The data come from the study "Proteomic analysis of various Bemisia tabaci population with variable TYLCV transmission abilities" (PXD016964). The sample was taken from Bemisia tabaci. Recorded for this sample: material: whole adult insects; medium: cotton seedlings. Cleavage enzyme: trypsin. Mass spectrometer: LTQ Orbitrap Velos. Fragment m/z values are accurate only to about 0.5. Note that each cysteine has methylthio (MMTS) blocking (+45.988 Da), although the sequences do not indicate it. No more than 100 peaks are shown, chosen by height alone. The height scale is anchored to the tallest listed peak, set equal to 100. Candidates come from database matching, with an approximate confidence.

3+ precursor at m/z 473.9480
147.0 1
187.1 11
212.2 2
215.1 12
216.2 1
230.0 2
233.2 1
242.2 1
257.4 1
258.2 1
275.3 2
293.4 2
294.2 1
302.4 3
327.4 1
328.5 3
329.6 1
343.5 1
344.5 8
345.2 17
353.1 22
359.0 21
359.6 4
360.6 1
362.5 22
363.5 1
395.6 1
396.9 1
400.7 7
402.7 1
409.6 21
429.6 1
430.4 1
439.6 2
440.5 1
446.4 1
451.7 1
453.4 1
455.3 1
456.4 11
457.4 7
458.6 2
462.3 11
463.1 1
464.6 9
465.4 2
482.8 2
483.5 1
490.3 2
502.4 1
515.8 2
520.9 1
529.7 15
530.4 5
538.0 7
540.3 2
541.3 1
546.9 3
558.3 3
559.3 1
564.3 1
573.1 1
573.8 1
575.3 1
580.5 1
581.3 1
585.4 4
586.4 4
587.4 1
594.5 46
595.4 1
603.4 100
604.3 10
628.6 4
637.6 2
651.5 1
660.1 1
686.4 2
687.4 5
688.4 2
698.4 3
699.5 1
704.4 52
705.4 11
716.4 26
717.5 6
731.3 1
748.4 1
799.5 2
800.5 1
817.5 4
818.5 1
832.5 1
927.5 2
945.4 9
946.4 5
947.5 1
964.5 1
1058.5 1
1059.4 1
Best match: TLIQFITQLSQK - probable
Modifications: none | Calculated monoisotopic mass: 1418.8133 Da | Precursor mass error: +6.2 ppm | Matched intensity: 72% | Backbone bonds with an ion: 7 of 11 | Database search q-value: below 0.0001 | Organism: Bemisia tabaci | Neutral mass: 1418.822 Da
Annotated peaks: 704.4 y6, 353.1 y6^2+, 546.9 y9^2+, 215.1 b2, 456.4 b4, 716.4 b6, 359.0 b6^2+, 945.4 b8, 529.7 b9^2+, 637.6 b11^2+, 345.2 y3-NH3, 686.4 y6-H2O, 687.4 y6-NH3, 538.0 y9-H2O^2+, 594.5 y10-H2O^2+, 698.4 b6-H2O, 464.6 b8-H2O^2+, 628.6 b11-H2O^2+, 187.1 a2, 409.6 y7^2+ or b7^2+, 603.4 y5 or b5, 688.4 y6-NH3 isotope, 699.5 b6-H2O isotope, 705.4 y6 isotope, 717.5 b6 isotope, 946.4 b8 isotope